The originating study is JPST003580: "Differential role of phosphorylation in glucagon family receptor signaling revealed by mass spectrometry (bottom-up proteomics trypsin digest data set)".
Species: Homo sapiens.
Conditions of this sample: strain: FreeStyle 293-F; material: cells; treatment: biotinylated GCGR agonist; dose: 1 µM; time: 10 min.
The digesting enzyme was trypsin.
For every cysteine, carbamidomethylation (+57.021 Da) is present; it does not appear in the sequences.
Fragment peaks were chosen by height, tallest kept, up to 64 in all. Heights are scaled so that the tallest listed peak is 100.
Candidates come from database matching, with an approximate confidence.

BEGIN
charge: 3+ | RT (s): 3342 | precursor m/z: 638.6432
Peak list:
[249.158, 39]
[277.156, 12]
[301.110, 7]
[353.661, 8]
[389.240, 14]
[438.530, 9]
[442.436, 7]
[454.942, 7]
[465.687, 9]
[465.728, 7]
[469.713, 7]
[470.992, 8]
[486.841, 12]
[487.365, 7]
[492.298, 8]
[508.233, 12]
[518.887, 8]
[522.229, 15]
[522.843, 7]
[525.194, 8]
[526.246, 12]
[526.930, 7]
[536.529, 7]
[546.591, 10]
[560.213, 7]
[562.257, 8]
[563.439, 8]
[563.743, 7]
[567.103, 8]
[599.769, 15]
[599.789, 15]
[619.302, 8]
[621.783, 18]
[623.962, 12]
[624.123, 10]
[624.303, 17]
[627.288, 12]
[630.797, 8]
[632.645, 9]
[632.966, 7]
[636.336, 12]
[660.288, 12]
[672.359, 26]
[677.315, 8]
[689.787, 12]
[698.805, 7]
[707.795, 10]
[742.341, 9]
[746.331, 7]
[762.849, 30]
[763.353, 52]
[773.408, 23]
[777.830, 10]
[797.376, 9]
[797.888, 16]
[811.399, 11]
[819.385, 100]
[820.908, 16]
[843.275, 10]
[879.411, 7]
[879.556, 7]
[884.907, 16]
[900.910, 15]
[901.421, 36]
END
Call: LYIGNLNESVTPADLEK, carrying a calcium ion in place of two protons (+37.947 Da) at an undetermined site (90%)
Protein: Insulin-like growth factor 2 mRNA-binding protein 1 (IGF2BP1, Q9NZI8)
Species: Homo sapiens
Annotated peaks:
y15++	819.385
y14++ iso1	763.353
a2	249.158
y14++	762.849
y6	672.359
y7	773.408
y16++	900.910
y3	389.240
b2	277.156
parent-H2O+++	632.645
y12++	677.315
y10++	563.743
parent-NH3+++	632.966